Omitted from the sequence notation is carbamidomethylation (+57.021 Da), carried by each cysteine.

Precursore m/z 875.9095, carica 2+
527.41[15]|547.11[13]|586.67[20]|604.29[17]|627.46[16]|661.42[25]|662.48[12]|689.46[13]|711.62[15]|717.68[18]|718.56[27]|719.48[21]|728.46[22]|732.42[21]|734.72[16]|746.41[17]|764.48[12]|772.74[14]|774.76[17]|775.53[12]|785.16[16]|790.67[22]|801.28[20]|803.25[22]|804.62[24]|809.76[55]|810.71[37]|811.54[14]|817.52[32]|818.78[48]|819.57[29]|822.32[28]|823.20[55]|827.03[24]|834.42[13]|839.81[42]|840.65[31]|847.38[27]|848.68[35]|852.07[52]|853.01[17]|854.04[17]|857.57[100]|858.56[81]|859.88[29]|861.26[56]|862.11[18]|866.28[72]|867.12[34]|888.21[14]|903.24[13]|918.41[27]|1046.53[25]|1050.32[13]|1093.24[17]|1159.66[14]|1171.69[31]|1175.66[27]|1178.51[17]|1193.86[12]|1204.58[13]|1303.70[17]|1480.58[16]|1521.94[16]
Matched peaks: 547.11: y5; 604.29: y6 +G; 661.42: y7 +G; 732.42: y8 +A; 861.26: y9 +E; 918.41: y10 +G; 1046.53: y11 +Q; 1175.66: y12 +E; 1303.70: y13 +Q; 1521.94: y15 +AF; 1204.58: b12; 662.48: y7+i; 862.11: y9+i
Assignment: TQAFQEQGEAGGSSTPR
Certainty: probable, 90%
Mods: none
Elemental formula: C71H111N23O29
Calculated monoisotopic mass: 1749.7918 Da
Explained intensity: 17%
Backbone bonds with an ion: 10 of 16
Organism: Canis lupus

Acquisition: Source species: Canis lupus familiaris. EVs from conditioned medium isolated by differential ultracentrifugation (143,000 x g); reduced, alkylated, trypsin-digested with deoxycholate, Strata-X cleanup; nano-LC C18 5–50% acetonitrile gradient on Orbitrap Elite. Sample conditions: strain: MDCK; material: extracellular vesicles from conditioned medium; medium: MEM with 5% exosome-depleted FBS; extract: ultracentrifugation pellet, tryptic digest. The digesting enzyme was trypsin. These spectra were measured on LTQ Orbitrap Elite. Fragment m/z values are accurate only to about 0.5.